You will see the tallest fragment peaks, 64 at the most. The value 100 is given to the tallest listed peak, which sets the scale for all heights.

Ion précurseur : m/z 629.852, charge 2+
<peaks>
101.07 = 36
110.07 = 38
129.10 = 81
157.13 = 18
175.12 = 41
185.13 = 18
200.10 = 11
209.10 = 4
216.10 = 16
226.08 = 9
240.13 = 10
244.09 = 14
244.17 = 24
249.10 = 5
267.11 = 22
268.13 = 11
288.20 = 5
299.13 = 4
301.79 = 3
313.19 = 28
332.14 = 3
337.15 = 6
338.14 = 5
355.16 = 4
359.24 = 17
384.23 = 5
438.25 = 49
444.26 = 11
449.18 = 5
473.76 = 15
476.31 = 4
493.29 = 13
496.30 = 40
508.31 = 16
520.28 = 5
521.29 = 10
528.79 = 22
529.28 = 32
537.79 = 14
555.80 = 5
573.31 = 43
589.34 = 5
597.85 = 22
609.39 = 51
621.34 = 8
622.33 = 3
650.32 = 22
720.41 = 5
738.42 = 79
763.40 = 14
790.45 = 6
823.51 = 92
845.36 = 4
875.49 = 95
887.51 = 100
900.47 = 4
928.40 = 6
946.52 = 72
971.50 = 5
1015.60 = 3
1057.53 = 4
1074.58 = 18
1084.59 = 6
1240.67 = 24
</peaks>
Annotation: y(1) +R 175.12, y(2) +L 288.20, y(3) +A 359.24, y(4) +H 496.30, y(5) +I 609.39, y(6) +E 738.42, y(7) +H 875.49, y(7) 2+ 438.25, y(8) +A 946.52, y(8) 2+ 473.76, y(9) +Q 1074.58, y(9) 2+ 537.79, y(10) 2+ +A 573.31, b(2) +LA 185.13, b(3) +Q 313.19, b(4) +A 384.23, b(5) +H 521.29, b(6) +E 650.32, b(7) +I 763.40, b(8) +H 900.47, b(9) +A 971.50, b(10) +L 1084.59, y(6)-H2O 720.41, y(9)-H2O 2+ 528.79, y(9)-NH3 2+ 529.28, a(2) 157.13, a(5) 493.29, a(6) 622.33, p-NH3 2+ 621.34, internal AQ 200.10, internal AH 209.10, internal HE-H2O 249.10, internal HE 267.11, imm(Q) 101.07, imm(H) 110.07
Top hit: LAQAHEIHALR
Reliability: 0.99
Chemical formula: C55H91N19O15
Cleavages seen: 10 of 10
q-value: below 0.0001
Protein match: PSP1 C-terminal domain-containing protein (SMACR_02460, A0A8S8ZNC2)
Residues: 645-655
Measured neutral mass: 1257.689 Da
Residues whose order the peaks leave open: none

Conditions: The origin of the sample is Sordaria macrospora. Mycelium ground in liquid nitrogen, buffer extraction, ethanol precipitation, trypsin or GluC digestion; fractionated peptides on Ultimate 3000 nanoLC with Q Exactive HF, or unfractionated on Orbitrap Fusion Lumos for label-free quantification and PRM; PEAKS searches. Recorded for this sample: strain: R19027 (wild type); genotype: wild type; genome: PRJNA391581; material: mycelium; time: 7 days; medium: BMM liquid medium; method: trypsin digestion, pH 8. The enzyme used for digestion was trypsin.